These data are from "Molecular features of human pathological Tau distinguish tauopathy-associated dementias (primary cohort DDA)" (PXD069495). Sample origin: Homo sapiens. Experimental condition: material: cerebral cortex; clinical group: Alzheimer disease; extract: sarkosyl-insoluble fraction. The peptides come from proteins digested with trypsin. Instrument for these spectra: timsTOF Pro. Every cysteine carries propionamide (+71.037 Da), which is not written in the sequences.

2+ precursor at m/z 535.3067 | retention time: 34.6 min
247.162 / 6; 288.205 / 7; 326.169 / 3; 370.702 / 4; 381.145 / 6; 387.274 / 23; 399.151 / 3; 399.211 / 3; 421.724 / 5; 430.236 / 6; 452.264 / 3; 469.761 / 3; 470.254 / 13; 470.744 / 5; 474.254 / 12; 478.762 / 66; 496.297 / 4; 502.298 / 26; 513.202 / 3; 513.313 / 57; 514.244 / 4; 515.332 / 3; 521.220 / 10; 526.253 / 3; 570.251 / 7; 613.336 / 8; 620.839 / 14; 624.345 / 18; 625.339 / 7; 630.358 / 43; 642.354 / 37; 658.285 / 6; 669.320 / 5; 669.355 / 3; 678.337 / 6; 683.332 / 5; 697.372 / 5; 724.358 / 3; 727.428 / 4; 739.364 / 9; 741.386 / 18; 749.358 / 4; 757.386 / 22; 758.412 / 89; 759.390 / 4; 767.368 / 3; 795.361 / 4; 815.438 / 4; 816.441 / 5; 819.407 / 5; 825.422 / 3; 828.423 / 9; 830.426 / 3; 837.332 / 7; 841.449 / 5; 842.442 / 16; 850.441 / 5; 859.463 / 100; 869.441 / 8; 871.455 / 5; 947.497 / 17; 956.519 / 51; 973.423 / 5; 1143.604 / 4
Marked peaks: 288.205 = y2; 370.702 = y6-H2O^2+; 387.274 = y3; 421.724 = y7-NH3^2+; 430.236 = y7^2+; 469.761 = y8-H2O^2+; 470.254 = y8-NH3^2+; 478.762 = y8^2+; 502.298 = y4; 570.251 = int. PTQQD; 613.336 = y5-NH3; 630.358 = y5; 669.320 = int. PTQQDV; 683.332 = b6; 741.386 = y6-NH3; 758.412 = y6; 841.449 = y7-H2O; 842.442 = y7-NH3; 859.463 = y7; 956.519 = y8
Proposed peptide: IPTQQDVLR
Certainty: favoured, 80%
Not ruled out: LPTQQDVLR [outside chance, 20%]
Measured neutral mass: 1068.599 Da